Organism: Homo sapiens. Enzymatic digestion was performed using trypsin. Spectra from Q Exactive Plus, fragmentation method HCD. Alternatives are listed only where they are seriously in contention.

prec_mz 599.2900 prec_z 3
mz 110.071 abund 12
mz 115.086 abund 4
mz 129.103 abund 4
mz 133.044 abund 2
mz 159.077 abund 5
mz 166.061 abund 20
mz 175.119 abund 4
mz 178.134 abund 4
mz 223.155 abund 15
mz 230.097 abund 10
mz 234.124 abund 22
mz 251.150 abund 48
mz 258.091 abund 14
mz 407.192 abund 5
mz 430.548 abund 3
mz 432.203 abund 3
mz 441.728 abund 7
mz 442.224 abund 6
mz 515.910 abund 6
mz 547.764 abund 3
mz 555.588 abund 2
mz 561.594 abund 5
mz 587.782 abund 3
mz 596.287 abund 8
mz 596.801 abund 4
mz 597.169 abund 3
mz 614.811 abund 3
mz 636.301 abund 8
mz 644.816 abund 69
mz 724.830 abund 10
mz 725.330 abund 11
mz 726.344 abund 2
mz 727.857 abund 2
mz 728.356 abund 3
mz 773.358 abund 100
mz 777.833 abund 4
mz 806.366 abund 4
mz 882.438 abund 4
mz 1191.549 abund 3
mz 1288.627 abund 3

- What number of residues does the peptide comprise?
  Its length is 14 residues.

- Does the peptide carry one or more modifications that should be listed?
  Yes; carbamidomethylation on C4 and carbamidomethylation on C13.

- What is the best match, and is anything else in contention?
  LHPC(+57.02)PPPDFFRPC(+57.02)R
Assignment confidence: 99%
Also possible: none found

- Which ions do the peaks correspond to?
  773.36 = y12++ | 644.82 = y10++ | 251.15 = b2+ | 223.16 = a2+ | 258.09 = int. PC(+57.02) | 110.07 = Imm-H | 725.33 = y11++ isotope | 230.10 = int. PC(+57.02)-CO | 724.83 = y11++ | 596.29 = y9++ | 636.30 = y10-NH3++ | 441.73 = y6++ | 515.91 = y12+++ | 407.19 = int. PPPD | 561.59 = y13+++ | 882.44 = y6+ | 175.12 = y1+ | 1288.63 = y10+ | 587.78 = y9-NH3++ | 547.76 = y8++ | 432.20 = y3+ | 133.04 = Imm-C(cam)